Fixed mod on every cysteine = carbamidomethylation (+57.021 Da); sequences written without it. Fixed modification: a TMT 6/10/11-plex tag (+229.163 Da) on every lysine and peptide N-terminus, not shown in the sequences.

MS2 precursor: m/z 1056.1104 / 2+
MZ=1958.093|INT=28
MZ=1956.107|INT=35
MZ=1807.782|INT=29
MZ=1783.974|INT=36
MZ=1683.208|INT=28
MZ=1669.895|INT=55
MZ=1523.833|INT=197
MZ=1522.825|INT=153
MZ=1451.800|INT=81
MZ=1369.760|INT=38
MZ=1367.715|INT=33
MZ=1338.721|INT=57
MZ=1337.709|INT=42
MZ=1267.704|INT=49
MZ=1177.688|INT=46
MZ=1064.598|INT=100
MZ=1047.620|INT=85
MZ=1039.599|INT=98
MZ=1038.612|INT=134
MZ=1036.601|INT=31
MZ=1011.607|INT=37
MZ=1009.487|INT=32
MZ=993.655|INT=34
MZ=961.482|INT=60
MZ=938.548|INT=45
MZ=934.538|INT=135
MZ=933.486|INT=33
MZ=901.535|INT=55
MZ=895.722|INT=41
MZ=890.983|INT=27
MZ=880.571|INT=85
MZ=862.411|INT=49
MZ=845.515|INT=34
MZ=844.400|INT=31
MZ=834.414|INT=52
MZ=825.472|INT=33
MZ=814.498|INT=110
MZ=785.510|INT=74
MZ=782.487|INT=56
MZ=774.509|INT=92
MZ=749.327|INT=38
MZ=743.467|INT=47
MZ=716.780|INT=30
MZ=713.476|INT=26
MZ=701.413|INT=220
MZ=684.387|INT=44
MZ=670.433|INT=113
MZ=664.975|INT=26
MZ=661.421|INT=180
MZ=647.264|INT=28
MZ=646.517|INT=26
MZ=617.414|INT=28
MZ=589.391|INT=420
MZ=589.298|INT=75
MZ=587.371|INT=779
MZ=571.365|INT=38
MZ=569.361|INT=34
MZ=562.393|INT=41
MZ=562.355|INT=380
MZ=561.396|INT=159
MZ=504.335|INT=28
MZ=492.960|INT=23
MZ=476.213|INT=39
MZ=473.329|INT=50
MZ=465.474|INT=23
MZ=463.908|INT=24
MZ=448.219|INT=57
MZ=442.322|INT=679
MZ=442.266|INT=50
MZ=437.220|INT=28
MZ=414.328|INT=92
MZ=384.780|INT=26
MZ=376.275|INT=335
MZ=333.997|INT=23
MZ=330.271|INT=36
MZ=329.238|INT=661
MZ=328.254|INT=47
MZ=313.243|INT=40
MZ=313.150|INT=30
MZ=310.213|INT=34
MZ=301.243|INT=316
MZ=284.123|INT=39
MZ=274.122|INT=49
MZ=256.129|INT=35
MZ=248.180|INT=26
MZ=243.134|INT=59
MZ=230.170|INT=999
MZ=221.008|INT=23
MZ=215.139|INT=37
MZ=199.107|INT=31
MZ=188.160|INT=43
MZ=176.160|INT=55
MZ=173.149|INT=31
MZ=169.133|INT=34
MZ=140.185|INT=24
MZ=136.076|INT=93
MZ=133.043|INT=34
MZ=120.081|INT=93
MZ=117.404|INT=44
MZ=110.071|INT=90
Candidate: VIFPGTGYLCLVWK (99%)
PTMs: only the fixed ones
Elemental formula: C97[13C]8H161N19[15N]2O22S
Precursor error: +0.4 ppm
Intensity explained: 60%
Backbone bonds with an ion: 12 of 13
Protein match: Fatty acid synthase (Fasn, P19096)
Location: 884-897
Organism: Mus musculus
Observed mass: 2110.206 Da
Order taken from the database: P4-G5
Fragment ions:
m/z 230.170: tag ion
m/z 442.322: b2
m/z 329.238: b1
m/z 589.391: b3
m/z 562.355: y2
m/z 376.275: y1
m/z 301.243: a1
m/z 1523.833: y11 13C
m/z 661.421: y3
m/z 561.396: a3
m/z 1522.825: y11
m/z 934.538: y5
m/z 1064.598: b8
m/z 136.076: Y immonium
m/z 120.081: F immonium
m/z 414.328: a2
m/z 774.509: y4
m/z 1047.620: y6
m/z 589.298: int PGTGYL
m/z 1338.721: b10 13C
m/z 1669.895: y12
m/z 901.535: b7
m/z 274.122: int LC
m/z 1267.704: y8
m/z 743.467: b5
m/z 1177.688: b9
m/z 1337.709: b10
m/z 476.213: int PGTGY
m/z 256.129: int PGT
m/z 133.043: C(cam) immonium
m/z 1036.601: a8
m/z 313.150: int PGTG

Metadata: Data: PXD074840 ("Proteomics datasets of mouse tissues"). Sample organism: Mus musculus. Recorded for this sample: strain: C57BL/6N; sex: male and female mixed in TMT set. Proteins were subjected to digestion with trypsin. Instrument: Orbitrap Exploris 240 (fragmentation by HCD).